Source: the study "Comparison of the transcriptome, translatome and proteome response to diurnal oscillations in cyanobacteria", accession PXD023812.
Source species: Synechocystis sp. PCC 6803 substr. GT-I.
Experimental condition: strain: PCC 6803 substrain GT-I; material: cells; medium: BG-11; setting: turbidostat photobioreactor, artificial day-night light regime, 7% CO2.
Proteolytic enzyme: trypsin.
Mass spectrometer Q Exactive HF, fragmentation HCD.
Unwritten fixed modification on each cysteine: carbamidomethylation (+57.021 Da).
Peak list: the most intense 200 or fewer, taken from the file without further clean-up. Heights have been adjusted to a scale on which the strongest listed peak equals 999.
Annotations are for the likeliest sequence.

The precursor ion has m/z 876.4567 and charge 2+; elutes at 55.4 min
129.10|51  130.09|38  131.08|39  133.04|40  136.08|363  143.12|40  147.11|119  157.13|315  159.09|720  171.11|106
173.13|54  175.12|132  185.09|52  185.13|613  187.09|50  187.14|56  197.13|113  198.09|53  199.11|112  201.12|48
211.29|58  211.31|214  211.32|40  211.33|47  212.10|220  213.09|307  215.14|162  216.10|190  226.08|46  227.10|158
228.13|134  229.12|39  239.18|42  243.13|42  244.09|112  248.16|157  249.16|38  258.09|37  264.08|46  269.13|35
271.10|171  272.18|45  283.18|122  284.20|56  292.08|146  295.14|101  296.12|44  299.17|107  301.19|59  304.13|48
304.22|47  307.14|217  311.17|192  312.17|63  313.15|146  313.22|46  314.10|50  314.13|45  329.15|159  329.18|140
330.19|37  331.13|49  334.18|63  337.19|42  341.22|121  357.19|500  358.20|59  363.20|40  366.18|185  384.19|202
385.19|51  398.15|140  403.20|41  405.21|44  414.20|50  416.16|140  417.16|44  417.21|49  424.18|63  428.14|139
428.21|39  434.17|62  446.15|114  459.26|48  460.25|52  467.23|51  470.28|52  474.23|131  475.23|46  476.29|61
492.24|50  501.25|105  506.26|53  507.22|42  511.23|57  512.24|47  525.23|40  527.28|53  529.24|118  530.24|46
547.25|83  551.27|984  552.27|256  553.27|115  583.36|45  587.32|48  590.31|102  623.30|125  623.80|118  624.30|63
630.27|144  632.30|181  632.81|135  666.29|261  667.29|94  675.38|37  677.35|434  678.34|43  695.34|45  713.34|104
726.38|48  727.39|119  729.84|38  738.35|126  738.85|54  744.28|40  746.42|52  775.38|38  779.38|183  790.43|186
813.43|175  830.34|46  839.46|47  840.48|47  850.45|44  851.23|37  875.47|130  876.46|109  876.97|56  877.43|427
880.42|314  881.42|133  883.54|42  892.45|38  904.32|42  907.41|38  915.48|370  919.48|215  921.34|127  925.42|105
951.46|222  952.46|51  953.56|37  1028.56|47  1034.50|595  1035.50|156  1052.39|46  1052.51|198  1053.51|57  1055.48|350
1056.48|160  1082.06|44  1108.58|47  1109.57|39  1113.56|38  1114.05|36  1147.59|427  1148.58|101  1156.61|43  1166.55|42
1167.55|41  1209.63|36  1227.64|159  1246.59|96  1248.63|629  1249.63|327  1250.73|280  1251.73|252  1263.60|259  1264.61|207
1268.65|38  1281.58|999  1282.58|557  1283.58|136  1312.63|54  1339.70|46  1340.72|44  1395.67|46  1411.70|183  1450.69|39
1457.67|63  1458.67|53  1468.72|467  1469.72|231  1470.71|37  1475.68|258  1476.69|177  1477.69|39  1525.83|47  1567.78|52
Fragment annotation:
129.10 y1-H2O
130.09 y1-NH3
136.08 Y immonium
147.11 y1
157.13 a2
185.13 b2
228.13 internal-AVG
248.16 y2
284.20 b3
313.22 a4
341.22 b4
587.32 b6-H2O
590.31 y5
677.35 y6
678.34 y6 isotope
790.43 y7
919.48 y8
1034.50 y9
1035.50 y9 isotope
1147.59 y10
1248.63 y11
1249.63 y11 isotope
1411.70 y12
1468.72 y13
1469.72 y13 isotope
1567.78 y14
Shortlist:
1) LAVGYTLN[+0.9840]EISNDITK [99%]
Modified residues: deamidation on N8
Precursor mass error: -0.0 ppm
Intensity explained: 23%
Bond coverage: 12 of 15
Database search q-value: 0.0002
From protein: Carbamoyl phosphate synthase large chain (carB, Q55756)
Residues whose order the peaks leave open: L1-A2, N12-I14